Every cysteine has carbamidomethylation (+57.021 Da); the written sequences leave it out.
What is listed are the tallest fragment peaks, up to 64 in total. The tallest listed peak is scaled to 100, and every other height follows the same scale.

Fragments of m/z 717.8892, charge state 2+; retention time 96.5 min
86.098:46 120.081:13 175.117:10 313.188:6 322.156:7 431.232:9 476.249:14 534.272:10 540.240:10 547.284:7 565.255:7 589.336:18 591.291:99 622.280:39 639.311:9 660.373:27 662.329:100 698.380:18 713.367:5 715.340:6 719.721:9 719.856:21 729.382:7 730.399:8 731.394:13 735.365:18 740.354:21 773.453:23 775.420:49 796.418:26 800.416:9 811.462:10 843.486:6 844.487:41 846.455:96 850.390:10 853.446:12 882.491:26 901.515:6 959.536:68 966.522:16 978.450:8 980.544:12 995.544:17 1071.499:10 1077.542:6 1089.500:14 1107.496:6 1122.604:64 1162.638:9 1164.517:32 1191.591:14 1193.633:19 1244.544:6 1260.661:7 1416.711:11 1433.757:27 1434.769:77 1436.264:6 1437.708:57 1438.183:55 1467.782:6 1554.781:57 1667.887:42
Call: GALAYLALAGEMVR
Estimated probability: 0.50
Other candidates: GAIAYLALAGEMVR, 0.50
The sequence fits with Ile and with Leu.
Precursor neutral mass: 1433.764 Da
Peak annotations for the first candidate: 175.117 (y1 +R); 534.272 (y4 +EMV); 591.291 (y5 +G); 662.329 (y6 +A); 775.420 (y7 +L); 846.455 (y8 +A); 959.536 (y9 +L); 1122.604 (y10 +Y); 1193.633 (y11 +A); 313.188 (b4); 476.249 (b5 +Y); 589.336 (b6 +L); 660.373 (b7 +A); 773.453 (b8 +L); 844.487 (b9 +A); 901.515 (b10 +G); 1260.661 (b13 +EMV); 86.098 (immonium L/I)

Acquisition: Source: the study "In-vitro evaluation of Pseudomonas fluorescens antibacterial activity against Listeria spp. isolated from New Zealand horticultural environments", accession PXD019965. Material from Pseudomonas fluorescens was analysed. Recorded for this sample: material: cells; medium: BHI broth; time: 24 h growth; extract: whole-cell lysate, tryptic digest. The proteins were cleaved with trypsin. Measured on TripleTOF 6600.